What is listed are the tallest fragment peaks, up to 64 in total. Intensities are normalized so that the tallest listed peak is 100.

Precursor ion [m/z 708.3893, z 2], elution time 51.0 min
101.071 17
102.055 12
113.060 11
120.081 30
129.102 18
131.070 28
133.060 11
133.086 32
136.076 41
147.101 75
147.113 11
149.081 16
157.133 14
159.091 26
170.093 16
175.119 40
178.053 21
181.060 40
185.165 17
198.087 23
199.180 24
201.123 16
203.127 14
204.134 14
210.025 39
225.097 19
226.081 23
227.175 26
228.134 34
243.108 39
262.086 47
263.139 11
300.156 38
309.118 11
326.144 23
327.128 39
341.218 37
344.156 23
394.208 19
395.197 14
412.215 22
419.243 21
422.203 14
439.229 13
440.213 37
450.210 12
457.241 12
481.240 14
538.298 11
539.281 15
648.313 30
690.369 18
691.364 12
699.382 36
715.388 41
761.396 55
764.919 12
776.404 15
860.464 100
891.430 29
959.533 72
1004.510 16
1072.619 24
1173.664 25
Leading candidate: QNTLVVLNDMLR
Match probability: 0.99
Close rivals: none in contention
Monoisotopic mass: 1414.7602 Da
Error: +2.7 ppm
Explained intensity: 43%
Cleavages seen: 8 of 11
Measured neutral mass: 1414.764 Da
Fragment assignments: a_1 at 101.071 | y_1 at 175.119 | b_2-H2O at 225.097 | b_2-NH3 at 226.081 | int. LN at 228.134 | b_2 at 243.108 | b_3-H2O at 326.144 | b_3-NH3 at 327.128 | b_3 at 344.156 | y_3 at 419.243 | b_4-H2O at 439.229 | b_4-NH3 at 440.213 | b_4 at 457.241 | b_5-H2O at 538.298 | b_5-NH3 at 539.281 | y_5 at 648.313 | precursor-H2O^2 at 699.382 | y_6 at 761.396 | y_7 at 860.464 | y_8 at 959.533 | y_9 at 1072.619 | y_10 at 1173.664

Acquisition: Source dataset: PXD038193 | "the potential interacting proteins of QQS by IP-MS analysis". The sample was sourced from Arabidopsis thaliana. Recorded for this sample: material: anthers; time: flower stage 12-15; genotype: QQS overexpression (35S:QQS-GFP); extract: anti-GFP immunoprecipitation. Cleaved with trypsin. Mass spectrometer LTQ, fragmentation HCD.